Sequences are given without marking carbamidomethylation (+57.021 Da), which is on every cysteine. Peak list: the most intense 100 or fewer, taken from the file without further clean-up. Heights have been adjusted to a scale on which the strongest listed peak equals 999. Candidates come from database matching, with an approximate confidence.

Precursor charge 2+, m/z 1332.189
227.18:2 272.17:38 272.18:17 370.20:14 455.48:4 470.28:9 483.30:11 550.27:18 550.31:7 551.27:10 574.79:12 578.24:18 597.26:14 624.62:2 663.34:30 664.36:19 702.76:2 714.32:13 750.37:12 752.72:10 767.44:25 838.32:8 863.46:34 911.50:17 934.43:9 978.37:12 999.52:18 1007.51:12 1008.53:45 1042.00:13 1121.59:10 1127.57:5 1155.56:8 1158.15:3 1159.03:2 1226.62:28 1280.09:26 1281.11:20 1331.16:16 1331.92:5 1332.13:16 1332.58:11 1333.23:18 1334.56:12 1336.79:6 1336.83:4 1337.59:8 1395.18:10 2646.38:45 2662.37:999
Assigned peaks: 272.17 y(2) | 863.46 y(7) | 663.34 y(5) | 767.44 b(9) | 550.27 y(4) | 911.50 b(11) | 750.37 y(6) | 1007.51 y(9)
Candidate peptides:
  VLAAGGLGQGSSSGQSSVLSGISLYDPR (90%)
Modified residues: none
Calculated monoisotopic mass: 2662.3562 Da
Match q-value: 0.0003
Protein match: Zinc finger CCCH domain-containing protein 4 (Zc3h4, Q6ZPZ3)
Position in protein: 1126-1153
Measured neutral mass: 2662.363 Da
Order not shown by the fragments: V1-Q9, G10-S11, S12-L19, S20-G21, Y25-D26, P27-R28

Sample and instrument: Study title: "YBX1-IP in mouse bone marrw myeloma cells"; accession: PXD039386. The sample was prepared from Mus musculus. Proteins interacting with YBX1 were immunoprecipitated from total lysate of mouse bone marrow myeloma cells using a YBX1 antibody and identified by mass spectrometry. Recorded for this sample: material: bone marrow myeloma cells; treatment: immunoprecipitation with anti-YBX1 antibody; extract: YBX1 immunoprecipitate, in-gel trypsin digest. Protease used: trypsin. Data were collected with CID fragmentation on Q Exactive HF.